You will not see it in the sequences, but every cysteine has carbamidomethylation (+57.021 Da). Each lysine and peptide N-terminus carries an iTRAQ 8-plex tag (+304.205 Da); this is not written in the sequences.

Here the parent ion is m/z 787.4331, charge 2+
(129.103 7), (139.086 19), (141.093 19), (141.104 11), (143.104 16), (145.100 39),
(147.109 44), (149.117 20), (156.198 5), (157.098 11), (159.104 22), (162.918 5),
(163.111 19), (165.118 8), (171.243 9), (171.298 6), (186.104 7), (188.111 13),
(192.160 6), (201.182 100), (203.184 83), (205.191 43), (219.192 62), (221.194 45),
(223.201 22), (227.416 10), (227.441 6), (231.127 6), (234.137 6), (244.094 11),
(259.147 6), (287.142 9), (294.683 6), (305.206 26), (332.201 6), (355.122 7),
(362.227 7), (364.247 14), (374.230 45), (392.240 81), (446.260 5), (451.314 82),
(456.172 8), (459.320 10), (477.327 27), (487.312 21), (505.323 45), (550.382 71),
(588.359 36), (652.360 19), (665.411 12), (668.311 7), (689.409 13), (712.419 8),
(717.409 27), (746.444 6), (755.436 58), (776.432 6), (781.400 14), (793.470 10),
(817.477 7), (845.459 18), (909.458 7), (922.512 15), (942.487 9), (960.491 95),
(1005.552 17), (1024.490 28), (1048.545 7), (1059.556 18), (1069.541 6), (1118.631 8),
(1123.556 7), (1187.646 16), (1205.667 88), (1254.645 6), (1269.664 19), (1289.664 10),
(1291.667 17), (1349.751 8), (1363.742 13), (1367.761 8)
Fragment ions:
364.247 a1
392.240 b1
451.314 y1
477.327 a2
487.312 b2-H2O
505.323 b2
550.382 y2
588.359 b3-CH4SO
652.360 b3
665.411 y3
755.436 prec-CH4SO++
776.432 y4-NH3
781.400 b4
793.470 y4
845.459 b5-CH4SO
909.458 b5
922.512 y5
960.491 b6-CH4SO
1024.490 b6
1059.556 b7-CH4SO
1069.541 y6
1118.631 y7-CH4SO
1123.556 b7
Peptide call: SLM[+15.9949]EQDVK
ID confidence: 99%
Modifications: oxidation on M3
Calculated monoisotopic mass: 1572.8643 Da
Precursor error: -8.0 ppm
Intensity explained: 39%
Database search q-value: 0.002
Neutral mass: 1572.852 Da

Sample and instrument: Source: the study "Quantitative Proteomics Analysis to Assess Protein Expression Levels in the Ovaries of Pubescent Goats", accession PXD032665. The sample derives from Capra hircus. Digestion was done with trypsin. The peptides were measured on Q Exactive HF.